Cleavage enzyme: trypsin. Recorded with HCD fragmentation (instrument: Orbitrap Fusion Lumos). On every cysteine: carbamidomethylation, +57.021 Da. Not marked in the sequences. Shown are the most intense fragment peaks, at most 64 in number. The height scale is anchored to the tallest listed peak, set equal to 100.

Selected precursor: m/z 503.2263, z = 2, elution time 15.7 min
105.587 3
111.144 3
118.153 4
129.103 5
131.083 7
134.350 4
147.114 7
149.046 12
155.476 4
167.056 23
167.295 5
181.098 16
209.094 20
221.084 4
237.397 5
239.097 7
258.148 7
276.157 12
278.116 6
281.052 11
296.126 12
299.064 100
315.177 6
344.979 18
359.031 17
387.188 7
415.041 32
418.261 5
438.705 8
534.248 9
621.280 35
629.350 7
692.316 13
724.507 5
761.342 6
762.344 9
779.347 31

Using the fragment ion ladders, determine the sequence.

The precursor has m/z 503.2263 and charge 2+, which gives a neutral mass of 1004.438 Da.

Starting from water plus a proton (19.018), the y series reads from the C-terminus:
y1 147.114: +128.096 = K
y2 276.157: +129.043 = E
y4 534.248: +258.091 = perhaps E + E
y5 621.280: +87.032 = S
y6 692.316: +71.036 = A
y7 779.347: +87.031 = S
Intact peptide (MH+) less the final y ion: 226.10 = a gap that may be E + P (this step gives no order)

The steps fix [226.10]SAS[258.091]EK, where a mass stands for residues that they leave open.

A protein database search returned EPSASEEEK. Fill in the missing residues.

- EP: calculated 226.095, observed 226.10
- EE: calculated 258.085, observed 258.091
The whole peptide comes to 1004.430 Da, against 1004.438 measured.

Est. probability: 99%
Peak annotations: 147.114 [y1], 276.157 [y2], 534.248 [y4], 621.280 [y5], 692.316 [y6], 779.347 [y7], 438.705 [y8^2], 129.103 [y1-H2O], 258.148 [y2-H2O], 387.188 [y3-H2O], 761.342 [y7-H2O], 209.094 [b2-H2O], 296.126 [b3-H2O]